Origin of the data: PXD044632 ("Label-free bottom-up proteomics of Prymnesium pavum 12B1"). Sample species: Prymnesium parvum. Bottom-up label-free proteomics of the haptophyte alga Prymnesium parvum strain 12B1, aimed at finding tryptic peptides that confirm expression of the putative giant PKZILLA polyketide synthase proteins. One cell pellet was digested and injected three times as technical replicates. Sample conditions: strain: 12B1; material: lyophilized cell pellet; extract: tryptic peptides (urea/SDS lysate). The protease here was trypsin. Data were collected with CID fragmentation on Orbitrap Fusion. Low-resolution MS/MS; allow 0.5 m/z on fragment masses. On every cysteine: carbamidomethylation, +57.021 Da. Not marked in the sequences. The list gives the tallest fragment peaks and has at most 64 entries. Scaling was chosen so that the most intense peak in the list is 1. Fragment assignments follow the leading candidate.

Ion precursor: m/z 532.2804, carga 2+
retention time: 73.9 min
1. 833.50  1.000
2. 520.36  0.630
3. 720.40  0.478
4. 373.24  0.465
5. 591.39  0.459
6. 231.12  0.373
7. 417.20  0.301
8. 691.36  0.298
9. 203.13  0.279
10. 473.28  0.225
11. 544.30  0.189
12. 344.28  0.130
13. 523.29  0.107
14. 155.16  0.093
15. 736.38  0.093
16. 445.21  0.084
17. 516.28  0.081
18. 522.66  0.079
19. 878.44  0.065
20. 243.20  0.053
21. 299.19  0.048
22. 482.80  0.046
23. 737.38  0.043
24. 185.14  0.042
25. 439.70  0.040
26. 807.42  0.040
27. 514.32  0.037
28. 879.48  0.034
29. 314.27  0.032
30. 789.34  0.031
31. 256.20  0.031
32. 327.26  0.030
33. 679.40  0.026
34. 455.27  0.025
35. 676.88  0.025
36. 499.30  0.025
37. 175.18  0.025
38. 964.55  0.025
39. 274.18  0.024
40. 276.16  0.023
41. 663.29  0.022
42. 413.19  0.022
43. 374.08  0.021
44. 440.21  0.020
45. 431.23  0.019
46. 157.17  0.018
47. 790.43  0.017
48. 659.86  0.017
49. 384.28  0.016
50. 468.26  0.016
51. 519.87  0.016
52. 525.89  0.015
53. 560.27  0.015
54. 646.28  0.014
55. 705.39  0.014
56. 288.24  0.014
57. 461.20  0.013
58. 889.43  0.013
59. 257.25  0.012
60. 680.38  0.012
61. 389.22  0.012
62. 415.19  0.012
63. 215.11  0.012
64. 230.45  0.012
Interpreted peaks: y1 +R 175.18, y2 +T 276.16, y3 +P 373.24, y4 +F 520.36, y5 +A 591.39, y6 +E 720.40, y7 +L 833.50, y7^2 417.20, y8 +M 964.55, y8^2 482.80, b2 +VM 231.12, b3 +L 344.28, b4 +E 473.28, b5 +A 544.30, b6 +F 691.36, b8 +PT 889.43, b4-H2O 455.27, a2 203.13, a5 516.28, p-H2O^2 523.29, y3 M+1 374.08
Top candidate: VMLEAFPTR (prob. 99%)
Modifications: none
Monoisotopic mass: 1062.5532 Da
Precursor mass error: -6.5 ppm
Share of listed intensity explained: 80%
Cleavages seen: 8 of 8
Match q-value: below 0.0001
Taxon: Prymnesium parvum